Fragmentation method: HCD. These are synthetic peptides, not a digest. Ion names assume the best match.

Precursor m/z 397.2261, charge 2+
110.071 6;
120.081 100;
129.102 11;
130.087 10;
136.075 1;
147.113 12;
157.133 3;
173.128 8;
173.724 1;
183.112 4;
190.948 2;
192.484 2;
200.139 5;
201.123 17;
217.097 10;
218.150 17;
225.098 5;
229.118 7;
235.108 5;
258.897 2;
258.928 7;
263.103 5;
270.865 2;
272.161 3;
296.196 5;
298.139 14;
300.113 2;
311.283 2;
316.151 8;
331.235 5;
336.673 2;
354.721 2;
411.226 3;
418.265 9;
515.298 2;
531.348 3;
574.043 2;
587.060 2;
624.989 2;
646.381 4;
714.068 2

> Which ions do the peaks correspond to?
y1 (147.113), y2 (218.150), y3 (331.235), y4 (418.265), y5 (531.348), y6 (646.381), b2 (263.103), y1-H2O (129.102), y1-NH3 (130.087), y2-H2O (200.139), y2-NH3 (201.123), a2 (235.108), int. DI (229.118), int. SLA (272.161), int. DIS-H2O (298.139), int. DIS (316.151), F immonium (120.081)

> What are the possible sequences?
FDISLAK (high, 99%)

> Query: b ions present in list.
b2.